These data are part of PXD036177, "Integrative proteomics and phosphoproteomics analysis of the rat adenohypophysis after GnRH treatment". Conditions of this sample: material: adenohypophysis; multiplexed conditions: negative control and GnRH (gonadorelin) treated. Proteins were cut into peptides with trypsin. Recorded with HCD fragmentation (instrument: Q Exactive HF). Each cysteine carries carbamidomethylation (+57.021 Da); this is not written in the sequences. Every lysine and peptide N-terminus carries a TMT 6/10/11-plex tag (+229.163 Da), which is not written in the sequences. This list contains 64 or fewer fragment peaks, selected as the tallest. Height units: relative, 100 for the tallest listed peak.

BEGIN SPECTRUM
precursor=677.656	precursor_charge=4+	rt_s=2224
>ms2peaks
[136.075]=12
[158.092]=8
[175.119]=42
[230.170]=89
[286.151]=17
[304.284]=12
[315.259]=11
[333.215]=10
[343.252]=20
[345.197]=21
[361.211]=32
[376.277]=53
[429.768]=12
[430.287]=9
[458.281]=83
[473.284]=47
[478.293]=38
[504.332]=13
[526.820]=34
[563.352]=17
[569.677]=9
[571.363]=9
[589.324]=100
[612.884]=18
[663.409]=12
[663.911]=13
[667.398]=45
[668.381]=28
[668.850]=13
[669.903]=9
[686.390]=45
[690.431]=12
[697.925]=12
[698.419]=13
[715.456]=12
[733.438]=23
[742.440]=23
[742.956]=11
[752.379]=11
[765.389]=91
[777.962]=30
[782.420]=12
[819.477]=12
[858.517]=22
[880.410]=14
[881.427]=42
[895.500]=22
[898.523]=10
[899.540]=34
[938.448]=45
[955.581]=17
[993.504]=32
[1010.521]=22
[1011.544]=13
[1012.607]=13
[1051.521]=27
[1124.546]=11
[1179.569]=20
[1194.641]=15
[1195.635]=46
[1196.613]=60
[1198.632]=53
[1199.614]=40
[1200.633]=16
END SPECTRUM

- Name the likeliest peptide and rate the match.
  EKPQALVTSAATPPPAGSGIK
How sure: 99%

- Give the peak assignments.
  376.277 [y1], 690.431 [y5], 858.517 [y7], 429.768 [y7++], 955.581 [y8], 478.293 [y8++], 526.820 [y9++], 1012.607 [b5], 563.352 [b6++], 612.884 [b7++], 663.409 [b8++], 742.440 [b10++], 777.962 [b11++], 697.925 [b9-H2O++], 698.419 [b9-NH3++], 733.438 [b10-H2O++], 819.477 [b12-H2O++], 230.170 [intact tag], 663.911 [b8++ 13C]
Further peaks fit a co-eluting peptide: IDIDYQK [z=2] - 458.281 [b2], 504.332 [y2], 571.363 [b3], 667.398 [y3], 686.390 [b4], 782.420 [y4], 895.500 [y5]